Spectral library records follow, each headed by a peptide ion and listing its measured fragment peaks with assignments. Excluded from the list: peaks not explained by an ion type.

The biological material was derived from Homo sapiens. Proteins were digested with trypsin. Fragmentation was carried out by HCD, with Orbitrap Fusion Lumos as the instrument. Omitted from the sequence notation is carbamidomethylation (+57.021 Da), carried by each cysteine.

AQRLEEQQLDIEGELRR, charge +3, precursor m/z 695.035
175.118 : 38 <y(1)+> | 200.102 : 11 <b(2)+> | 222.655 : 23 <y(3)++> | 315.687 : 42 <y(5)++> | 356.204 : 10 <b(3)+> | 428.219 : 10 <b(7)++> | 436.750 : 100 <y(7)++> | 492.248 : 13 <b(8)++> | 494.264 : 7 <y(8)++> | 598.331 : 11 <b(5)+>
606.305 : 11 <b(10)++> | 613.342 : 12 <y(5)-NH3+> | 630.368 : 8 <y(5)+> | 678.865 : 9 <y(11)++> | 689.029 : 18 <precursor-H2O+++> | 689.361 : 34 <precursor-NH3+++> | 699.380 : 7 <a(6)+> | 727.372 : 24 <b(6)+> | 742.383 : 15 <y(6)-NH3+> | 743.383 : 21 <y(12)++>
807.903 : 12 <y(13)++> | 855.439 : 18 <b(7)+> | 864.449 : 25 <y(14)++> | 872.489 : 7 <y(7)+> | 933.984 : 20 <y(15)-NH3++> | 954.990 : 29 <b(16)++> | 970.494 : 19 <y(8)-NH3+> | 983.491 : 18 <b(8)+> | 987.516 : 8 <y(8)+> | 1096.572 : 8 <b(9)+>
1211.601 : 67 <b(10)+> | 1453.721 : 10 <b(12)+> | 1454.733 : 12 <b(12)+ isotope>
P(correct): 0.99